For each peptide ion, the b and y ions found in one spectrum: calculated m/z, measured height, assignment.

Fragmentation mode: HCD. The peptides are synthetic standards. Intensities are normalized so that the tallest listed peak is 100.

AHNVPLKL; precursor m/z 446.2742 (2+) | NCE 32
m/z 132.102 (I 9) (y1)
m/z 209.103 (I 100) (b2)
m/z 260.137 (I 3) (b5^2+)
m/z 260.197 (I 50) (y2)
m/z 323.146 (I 70) (b3)
m/z 373.281 (I 4) (y3)
m/z 410.756 (I 14) (y7^2+)
m/z 422.215 (I 94) (b4)
m/z 470.334 (I 43) (y4)
m/z 519.267 (I 18) (b5)
m/z 569.402 (I 7) (y5)
m/z 632.352 (I 26) (b6)
m/z 683.445 (I 14) (y6)

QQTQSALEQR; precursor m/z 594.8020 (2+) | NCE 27
m/z 175.119 (I 12) (y1)
m/z 257.124 (I 27) (b2)
m/z 303.178 (I 38) (y2)
m/z 358.172 (I 13) (b3)
m/z 416.220 (I 5) (y7^2+)
m/z 432.220 (I 48) (y3)
m/z 466.743 (I 15) (y8^2+)
m/z 486.231 (I 2) (b4)
m/z 530.773 (I 2) (y9^2+)
m/z 545.304 (I 46) (y4)
m/z 573.263 (I 1) (b5)
m/z 616.341 (I 49) (y5)
m/z 703.373 (I 100) (y6)
m/z 831.432 (I 32) (y7)
m/z 932.480 (I 74) (y8)
m/z 1060.538 (I 3) (y9)

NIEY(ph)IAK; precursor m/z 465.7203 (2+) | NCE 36
m/z 147.113 (I 58) (y1)
m/z 218.150 (I 89) (y2)
m/z 228.134 (I 18) (b2)
m/z 331.234 (I 45) (y3)
m/z 357.177 (I 3) (b3)
m/z 574.264 (I 76) (y4)
m/z 600.207 (I 3) (b4)
m/z 703.306 (I 100) (y5)
m/z 713.291 (I 10) (b5)
m/z 816.390 (I 9) (y6)

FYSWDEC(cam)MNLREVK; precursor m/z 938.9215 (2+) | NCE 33
m/z 147.113 (I 25) (y1)
m/z 246.181 (I 22) (y2)
m/z 311.139 (I 69) (b2)
m/z 398.171 (I 38) (b3)
m/z 525.265 (I 5) (y8^2+)
m/z 531.325 (I 20) (y4)
m/z 589.786 (I 14) (y9^2+)
m/z 644.409 (I 16) (y5)
m/z 647.300 (I 16) (y10^2+)
m/z 699.277 (I 5) (b5)
m/z 740.340 (I 26) (y11^2+)
m/z 758.452 (I 27) (y6)
m/z 783.856 (I 59) (y12^2+)
m/z 865.387 (I 21) (y13^2+)
m/z 889.492 (I 30) (y7)
m/z 1049.523 (I 56) (y8)
m/z 1178.566 (I 76) (y9)
m/z 1293.593 (I 100) (y10)
m/z 1479.672 (I 34) (y11)
m/z 1566.704 (I 77) (y12)
m/z 1631.662 (I 9) (b12)
m/z 1730.730 (I 4) (b13)

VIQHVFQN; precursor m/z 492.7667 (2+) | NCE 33
m/z 133.061 (I 100) (y1)
m/z 213.160 (I 24) (b2)
m/z 261.119 (I 15) (y2)
m/z 341.218 (I 12) (b3)
m/z 408.188 (I 3) (y3)
m/z 478.277 (I 98) (b4)
m/z 577.346 (I 87) (b5)
m/z 644.315 (I 8) (y5)
m/z 724.414 (I 40) (b6)
m/z 772.374 (I 8) (y6)
m/z 852.473 (I 11) (b7)
m/z 885.458 (I 10) (y7)

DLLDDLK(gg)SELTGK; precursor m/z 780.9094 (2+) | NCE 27
m/z 147.113 (I 5) (y1)
m/z 204.134 (I 30) (y2)
m/z 229.118 (I 74) (b2)
m/z 305.182 (I 37) (y3)
m/z 342.202 (I 25) (b3)
m/z 418.266 (I 18) (y4)
m/z 457.229 (I 17) (b4)
m/z 495.285 (I 4) (y8^2+)
m/z 547.309 (I 11) (y5)
m/z 552.798 (I 7) (y9^2+)
m/z 572.256 (I 21) (b5)
m/z 610.312 (I 28) (y10^2+)
m/z 634.341 (I 70) (y6)
m/z 666.854 (I 100) (y11^2+)
m/z 685.340 (I 16) (b6)
m/z 723.396 (I 16) (y12^2+)
m/z 876.479 (I 50) (y7)
m/z 927.478 (I 19) (b7)
m/z 989.563 (I 24) (y8)
m/z 1014.510 (I 3) (b8)
m/z 1104.589 (I 38) (y9)
m/z 1143.553 (I 5) (b9)
m/z 1219.616 (I 81) (y10)
m/z 1256.637 (I 11) (b10)
m/z 1332.701 (I 21) (y11)
m/z 1357.685 (I 8) (b11)
m/z 1414.706 (I 2) (b12)

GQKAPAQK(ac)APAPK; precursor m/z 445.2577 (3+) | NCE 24
m/z 147.113 (I 4) (y1)
m/z 186.087 (I 23) (b2)
m/z 206.631 (I 9) (y4^2+)
m/z 241.640 (I 13) (b5^2+)
m/z 242.150 (I 13) (y5^2+)
m/z 244.166 (I 51) (y2)
m/z 277.158 (I 19) (b6^2+)
m/z 314.182 (I 7) (b3)
m/z 315.203 (I 8) (y3)
m/z 327.203 (I 15) (y6^2+)
m/z 341.188 (I 11) (b7^2+)
m/z 385.219 (I 22) (b4)
m/z 391.232 (I 15) (y7^2+)
m/z 412.255 (I 100) (y4)
m/z 426.240 (I 45) (b8^2+)
m/z 426.751 (I 18) (y8^2+)
m/z 461.759 (I 13) (b9^2+)
m/z 475.277 (I 29) (y9^2+)
m/z 482.272 (I 4) (b5)
m/z 483.293 (I 75) (y5)
m/z 510.285 (I 2) (b10^2+)
m/z 510.795 (I 17) (y10^2+)
m/z 545.804 (I 3) (b11^2+)
m/z 553.309 (I 26) (b6)
m/z 574.843 (I 95) (y11^2+)
m/z 653.398 (I 70) (y6)
m/z 681.368 (I 13) (b7)
m/z 781.457 (I 15) (y7)
m/z 851.473 (I 4) (b8)
m/z 852.494 (I 4) (y8)
m/z 922.510 (I 2) (b9)
m/z 949.547 (I 4) (y9)
m/z 1020.584 (I 1) (y10)

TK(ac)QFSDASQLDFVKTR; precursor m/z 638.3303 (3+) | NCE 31
m/z 175.119 (I 15) (y1)
m/z 272.160 (I 100) (b2)
m/z 276.167 (I 24) (y2)
m/z 325.703 (I 4) (y5^2+)
m/z 383.216 (I 4) (y6^2+)
m/z 400.219 (I 33) (b3)
m/z 404.262 (I 45) (y3)
m/z 410.695 (I 4) (b7^2+)
m/z 439.758 (I 11) (y7^2+)
m/z 454.211 (I 3) (b8^2+)
m/z 503.330 (I 25) (y4)
m/z 503.788 (I 5) (y8^2+)
m/z 547.304 (I 25) (y9^2+)
m/z 582.822 (I 41) (y10^2+)
m/z 640.336 (I 20) (y11^2+)
m/z 650.398 (I 58) (y5)
m/z 683.852 (I 76) (y12^2+)
m/z 749.346 (I 17) (b6)
m/z 757.386 (I 84) (y13^2+)
m/z 765.425 (I 96) (y6)
m/z 821.415 (I 54) (y14^2+)
m/z 878.509 (I 85) (y7)
m/z 906.468 (I 4) (y15^2+)
m/z 1006.568 (I 32) (y8)
m/z 1093.600 (I 55) (y9)
m/z 1164.637 (I 20) (y10)
m/z 1279.664 (I 13) (y11)
m/z 1366.696 (I 24) (y12)